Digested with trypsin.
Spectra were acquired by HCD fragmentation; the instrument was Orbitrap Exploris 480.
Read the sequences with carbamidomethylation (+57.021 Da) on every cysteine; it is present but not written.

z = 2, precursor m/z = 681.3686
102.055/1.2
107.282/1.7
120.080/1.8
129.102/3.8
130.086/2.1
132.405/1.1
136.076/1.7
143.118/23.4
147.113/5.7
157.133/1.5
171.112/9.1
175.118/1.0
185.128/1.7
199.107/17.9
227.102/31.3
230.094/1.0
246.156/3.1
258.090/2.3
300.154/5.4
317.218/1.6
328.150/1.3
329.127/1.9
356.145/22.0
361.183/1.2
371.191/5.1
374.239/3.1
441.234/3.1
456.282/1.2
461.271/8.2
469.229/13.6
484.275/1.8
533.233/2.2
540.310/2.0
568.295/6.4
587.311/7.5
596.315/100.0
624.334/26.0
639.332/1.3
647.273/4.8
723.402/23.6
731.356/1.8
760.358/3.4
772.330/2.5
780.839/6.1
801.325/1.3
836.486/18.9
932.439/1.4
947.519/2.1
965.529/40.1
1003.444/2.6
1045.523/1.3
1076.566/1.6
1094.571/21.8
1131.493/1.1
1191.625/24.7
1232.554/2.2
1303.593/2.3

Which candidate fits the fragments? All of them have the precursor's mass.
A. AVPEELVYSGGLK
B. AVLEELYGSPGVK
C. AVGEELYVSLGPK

Option A.

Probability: 0.99
Fragment assignments: 147.113 (y1) | 317.218 (y3) | 374.239 (y4) | 461.271 (y5) | 624.334 (y6) | 723.402 (y7) | 836.486 (y8) | 965.529 (y9) | 1094.571 (y10) | 1191.625 (y11) | 596.315 (y11²⁺) | 171.112 (b2) | 639.332 (b6) | 1045.523 (b10) | 129.102 (y1-H2O) | 130.086 (y1-NH3) | 947.519 (y9-H2O) | 1076.566 (y10-H2O) | 587.311 (y11-H2O²⁺) | 143.118 (a2) | 199.107 (int PE-CO) | 227.102 (int PE) | 356.145 (int PEE) | 469.229 (int PEEL) | 568.295 (int PEELV) | 731.356 (int PEELVY) | 102.055 (E immonium) | 136.076 (Y immonium)
Likely also present: ADIALPCATQNELNGDDAR (3+, m/z 681.98): 175.118 (y1) | 246.156 (y2) | 300.154 (b3) | 361.183 (y3) | 371.191 (b4) | 484.275 (b5) | 533.233 (y5) | 647.273 (y6) | 760.358 (y7) | 1003.444 (y9) | 1232.554 (y11) | 1303.593 (y12)